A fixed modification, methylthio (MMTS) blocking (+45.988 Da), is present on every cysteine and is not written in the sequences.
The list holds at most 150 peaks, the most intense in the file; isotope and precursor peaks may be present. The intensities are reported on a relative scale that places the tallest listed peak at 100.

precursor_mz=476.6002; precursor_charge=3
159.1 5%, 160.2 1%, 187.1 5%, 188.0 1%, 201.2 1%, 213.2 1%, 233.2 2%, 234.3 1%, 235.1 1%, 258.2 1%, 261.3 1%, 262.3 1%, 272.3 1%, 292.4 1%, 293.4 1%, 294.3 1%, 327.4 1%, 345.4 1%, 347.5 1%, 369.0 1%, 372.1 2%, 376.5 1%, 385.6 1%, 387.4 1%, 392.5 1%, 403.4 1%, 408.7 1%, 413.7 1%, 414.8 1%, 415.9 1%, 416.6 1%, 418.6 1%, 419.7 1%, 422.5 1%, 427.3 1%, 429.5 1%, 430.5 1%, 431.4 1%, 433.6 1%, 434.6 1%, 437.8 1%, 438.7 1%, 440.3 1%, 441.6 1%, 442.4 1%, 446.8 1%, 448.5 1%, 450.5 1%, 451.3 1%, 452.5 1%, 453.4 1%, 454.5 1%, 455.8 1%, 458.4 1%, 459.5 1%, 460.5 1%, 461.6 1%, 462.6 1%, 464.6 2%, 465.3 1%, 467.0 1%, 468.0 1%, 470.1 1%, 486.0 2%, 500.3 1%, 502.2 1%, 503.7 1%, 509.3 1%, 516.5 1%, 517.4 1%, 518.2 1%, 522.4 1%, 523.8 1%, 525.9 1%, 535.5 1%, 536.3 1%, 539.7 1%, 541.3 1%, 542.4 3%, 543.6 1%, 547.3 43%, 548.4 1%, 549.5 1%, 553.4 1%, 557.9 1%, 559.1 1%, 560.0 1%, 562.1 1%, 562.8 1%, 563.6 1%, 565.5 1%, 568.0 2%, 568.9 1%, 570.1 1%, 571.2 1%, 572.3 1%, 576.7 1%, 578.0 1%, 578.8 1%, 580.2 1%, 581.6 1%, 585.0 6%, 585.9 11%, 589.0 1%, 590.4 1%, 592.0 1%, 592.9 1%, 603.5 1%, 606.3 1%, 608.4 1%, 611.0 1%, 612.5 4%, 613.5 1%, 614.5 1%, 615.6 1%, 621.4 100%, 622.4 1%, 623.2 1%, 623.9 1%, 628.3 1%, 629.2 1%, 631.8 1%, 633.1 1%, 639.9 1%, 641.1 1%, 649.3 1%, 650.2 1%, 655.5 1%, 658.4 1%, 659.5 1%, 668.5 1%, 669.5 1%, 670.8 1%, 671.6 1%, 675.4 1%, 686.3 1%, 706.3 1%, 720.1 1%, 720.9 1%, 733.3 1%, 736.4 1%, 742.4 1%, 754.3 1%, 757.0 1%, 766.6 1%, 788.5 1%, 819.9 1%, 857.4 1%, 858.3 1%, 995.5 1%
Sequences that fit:
- SVASILDNKDIPR (confidence 0.99)
Modified residues: none
Molecular formula: C61H106N18O21
Calculated monoisotopic mass: 1426.7780 Da
Precursor error: +0.5 ppm
Share of listed intensity explained: 57%
Residues whose order the peaks leave open: S1-V2, L6-K9, D10-R13
Peak labels: 486.0 is y8++, 542.4 is y9++, 585.9 is y10++, 621.4 is y11++, 187.1 is b2+, 464.6 is b9++, 612.5 is y11-H2O++, 159.1 is a2+

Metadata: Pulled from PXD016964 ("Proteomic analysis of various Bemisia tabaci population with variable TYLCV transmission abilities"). Sampled organism(s): Bemisia tabaci. Recorded for this sample: material: whole adult insects; medium: cotton seedlings. enzyme=trypsin. Spectra from LTQ Orbitrap Velos. Fragments were measured at unit resolution, so match them within 0.5 m/z.